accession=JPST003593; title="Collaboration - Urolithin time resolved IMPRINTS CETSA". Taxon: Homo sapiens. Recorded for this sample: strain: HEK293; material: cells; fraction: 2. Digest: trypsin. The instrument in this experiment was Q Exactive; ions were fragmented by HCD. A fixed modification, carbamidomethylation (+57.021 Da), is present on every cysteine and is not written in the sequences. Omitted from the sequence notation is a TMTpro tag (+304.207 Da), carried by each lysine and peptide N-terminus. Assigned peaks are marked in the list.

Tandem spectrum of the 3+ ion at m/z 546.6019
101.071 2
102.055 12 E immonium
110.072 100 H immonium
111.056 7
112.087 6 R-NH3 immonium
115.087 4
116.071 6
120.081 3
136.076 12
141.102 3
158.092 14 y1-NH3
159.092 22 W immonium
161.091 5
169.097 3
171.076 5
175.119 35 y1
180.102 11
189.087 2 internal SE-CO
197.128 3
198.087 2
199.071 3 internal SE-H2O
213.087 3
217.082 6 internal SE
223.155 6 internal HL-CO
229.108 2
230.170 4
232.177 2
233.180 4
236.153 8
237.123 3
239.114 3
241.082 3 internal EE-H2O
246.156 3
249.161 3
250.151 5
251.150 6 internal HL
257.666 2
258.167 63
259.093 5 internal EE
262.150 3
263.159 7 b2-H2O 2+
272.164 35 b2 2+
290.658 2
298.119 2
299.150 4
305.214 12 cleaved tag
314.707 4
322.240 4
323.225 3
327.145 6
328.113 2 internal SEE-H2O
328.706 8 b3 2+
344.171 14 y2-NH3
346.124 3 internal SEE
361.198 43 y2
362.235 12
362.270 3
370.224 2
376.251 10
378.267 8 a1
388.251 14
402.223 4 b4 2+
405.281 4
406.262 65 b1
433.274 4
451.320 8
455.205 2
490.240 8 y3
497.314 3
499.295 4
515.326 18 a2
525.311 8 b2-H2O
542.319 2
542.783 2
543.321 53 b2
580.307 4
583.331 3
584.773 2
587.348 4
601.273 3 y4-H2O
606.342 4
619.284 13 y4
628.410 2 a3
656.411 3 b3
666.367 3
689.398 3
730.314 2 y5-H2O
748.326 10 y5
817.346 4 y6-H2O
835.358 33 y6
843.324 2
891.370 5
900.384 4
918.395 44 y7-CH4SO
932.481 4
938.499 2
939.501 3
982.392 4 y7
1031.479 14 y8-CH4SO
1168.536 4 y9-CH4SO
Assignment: THLM[Oxidation]SEEEWR
Estimated probability: 99%
Mods: oxidation on M4; Molecular formula: C64[13C]7H109N17[15N]2O23S; Calculated mass: 1636.7840 Da; Mass error: -0.1 ppm; Cleavages seen: 9 of 9; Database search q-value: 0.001; Protein match: Cyclin-dependent kinases regulatory subunit 2 (CKS2, P33552); Residues: 35-44; Protein's organism: Homo sapiens; Observed mass: 1636.784 Da